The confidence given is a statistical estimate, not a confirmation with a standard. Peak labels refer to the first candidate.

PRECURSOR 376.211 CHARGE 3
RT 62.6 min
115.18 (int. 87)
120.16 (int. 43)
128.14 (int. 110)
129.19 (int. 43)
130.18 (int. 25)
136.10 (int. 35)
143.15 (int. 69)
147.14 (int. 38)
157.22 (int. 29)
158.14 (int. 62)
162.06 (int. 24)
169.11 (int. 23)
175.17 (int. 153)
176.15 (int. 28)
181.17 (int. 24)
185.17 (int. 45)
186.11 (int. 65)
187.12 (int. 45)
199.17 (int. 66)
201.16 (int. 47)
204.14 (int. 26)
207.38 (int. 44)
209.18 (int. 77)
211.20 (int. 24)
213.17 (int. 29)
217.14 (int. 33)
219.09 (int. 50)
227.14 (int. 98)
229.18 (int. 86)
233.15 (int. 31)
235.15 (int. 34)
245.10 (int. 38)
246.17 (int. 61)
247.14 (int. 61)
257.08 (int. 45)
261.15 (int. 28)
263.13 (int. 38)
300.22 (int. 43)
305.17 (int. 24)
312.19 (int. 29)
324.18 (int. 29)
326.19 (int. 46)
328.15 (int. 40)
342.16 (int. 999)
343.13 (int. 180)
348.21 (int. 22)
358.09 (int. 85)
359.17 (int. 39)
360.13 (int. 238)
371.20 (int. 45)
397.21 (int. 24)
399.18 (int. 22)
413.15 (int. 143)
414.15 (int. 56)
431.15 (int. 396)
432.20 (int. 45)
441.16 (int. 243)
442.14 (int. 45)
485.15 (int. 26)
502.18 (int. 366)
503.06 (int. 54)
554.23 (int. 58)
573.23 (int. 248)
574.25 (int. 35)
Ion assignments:
ion	m/z
y_1 +R	175.17
y_2 +A	246.17
y_3 +N	360.13
y_4 +A	431.15
y_5 +A	502.18
y_6 +A	573.23
b_2 +[Acetyl]-LA	227.14
b_4 +DV	441.16
b_5 +L	554.23
a_1	128.14
b_3 or y_3-H2O	342.16
y_4-H2O or a_4	413.15
b_4 iso1	442.14
y_5 iso1	503.06
y_6 iso1	574.25
Putative peptide: [Acetyl]-LADVLAAANAR (0.90)
Mods: acetylation on the N-terminus
Formula: C48H83N15O16
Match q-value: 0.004
Precursor neutral mass: 1125.611 Da

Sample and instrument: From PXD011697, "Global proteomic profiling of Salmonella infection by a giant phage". The sample derives from Salmonella phage SPN3US. The sample: material: cells; medium: M9CA medium with glucose. The proteins were cleaved with trypsin. The instrument in this experiment was Orbitrap Fusion Lumos. MS2 resolution: low (0.5 m/z tolerance).